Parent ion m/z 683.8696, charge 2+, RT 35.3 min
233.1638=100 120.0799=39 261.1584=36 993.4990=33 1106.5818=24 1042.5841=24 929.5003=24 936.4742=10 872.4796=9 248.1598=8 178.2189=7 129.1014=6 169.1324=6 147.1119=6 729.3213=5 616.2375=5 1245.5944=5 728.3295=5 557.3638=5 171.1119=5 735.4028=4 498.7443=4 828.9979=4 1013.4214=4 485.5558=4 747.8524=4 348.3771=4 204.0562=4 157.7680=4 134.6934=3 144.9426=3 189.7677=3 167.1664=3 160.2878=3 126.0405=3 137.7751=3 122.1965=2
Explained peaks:
| m/z | ion |
|---|---|
| 147.1119 | y_1 |
| 248.1598 | y_2 |
| 735.4028 | y_6 |
| 936.4742 | y_9 |
| 993.4990 | y_10 |
| 1106.5818 | y_11 |
| 261.1584 | b_2 |
| 129.1014 | y_1-H2O |
| 557.3638 | y_5-CH4SO |
| 872.4796 | y_9-CH4SO |
| 929.5003 | y_10-CH4SO |
| 1042.5841 | y_11-CH4SO |
| 233.1638 | a_2 |
| 171.1119 | int(LG) |
| 120.0799 | F immonium |
Putative IDs:
1. FILGGGSNM(+15.99)LLTK [99%]
Modified residues: oxidation on M9 | Formula: C61H103N15O18S | Precursor mass error: -5.8 ppm | Intensity explained: 79% | Backbone bonds with an ion: 6 of 12 | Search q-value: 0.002 | Protein match: UDP-N-acetylenolpyruvoylglucosamine reductase (murB, A5FNG4) | Neutral mass: 1365.725 Da | Order not shown by the fragments: F1-I2, G5-S7, N8-L11

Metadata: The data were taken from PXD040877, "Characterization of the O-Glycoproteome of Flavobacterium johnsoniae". Sample from Flavobacterium johnsoniae UW101. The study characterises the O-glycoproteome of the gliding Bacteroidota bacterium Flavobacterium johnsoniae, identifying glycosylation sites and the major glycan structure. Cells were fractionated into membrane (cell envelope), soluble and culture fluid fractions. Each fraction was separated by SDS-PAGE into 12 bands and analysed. Sample conditions: strain: UW101; material: soluble fraction; extract: SDS-PAGE gel bands, trypsin digest. Cleavage enzyme: trypsin. The instrument in this experiment was Orbitrap Fusion Lumos.